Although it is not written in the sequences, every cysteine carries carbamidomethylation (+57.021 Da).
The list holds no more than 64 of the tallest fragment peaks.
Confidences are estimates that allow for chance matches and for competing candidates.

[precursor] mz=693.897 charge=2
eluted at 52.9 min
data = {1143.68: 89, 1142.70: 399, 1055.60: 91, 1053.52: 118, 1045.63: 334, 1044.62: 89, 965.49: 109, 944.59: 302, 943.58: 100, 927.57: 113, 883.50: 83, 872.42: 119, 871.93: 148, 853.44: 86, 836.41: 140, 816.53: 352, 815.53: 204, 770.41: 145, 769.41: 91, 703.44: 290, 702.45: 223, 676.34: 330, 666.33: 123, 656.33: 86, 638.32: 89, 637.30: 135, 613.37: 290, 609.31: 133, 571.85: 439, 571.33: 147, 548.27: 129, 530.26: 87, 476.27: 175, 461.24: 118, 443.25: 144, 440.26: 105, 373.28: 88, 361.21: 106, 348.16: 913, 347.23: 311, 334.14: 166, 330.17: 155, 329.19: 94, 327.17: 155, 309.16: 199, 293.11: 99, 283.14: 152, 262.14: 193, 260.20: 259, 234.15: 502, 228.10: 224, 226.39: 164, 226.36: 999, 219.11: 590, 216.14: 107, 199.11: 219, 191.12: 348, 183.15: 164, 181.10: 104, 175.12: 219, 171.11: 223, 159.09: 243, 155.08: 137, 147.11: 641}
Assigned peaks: y1 +K (147.11) | y2 +I (260.20) | y3 +I (373.28) | y6 +SEI (702.45) | y7 +I (815.53) | y8 +Q (943.58) | y9 +T (1044.62) | y11-NH3 2+ (613.37) | b3-H2O (228.10)
Putative peptide: GSTPTQISEIIIK - 99%
PTMs: none
Formula: C61H107N15O21
Share of listed intensity explained: 15%
Organism: Homo sapiens
Stretches of unproven order: G1-P4, S8-I10

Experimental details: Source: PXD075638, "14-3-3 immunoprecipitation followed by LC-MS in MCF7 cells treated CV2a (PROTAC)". Taxon: Homo sapiens. Conditions of this sample: strain: MCF7; material: cells; extract: pan-14-3-3 immunoprecipitation. The proteins were cleaved with trypsin. Recorded with HCD fragmentation (instrument: Orbitrap Exploris 480).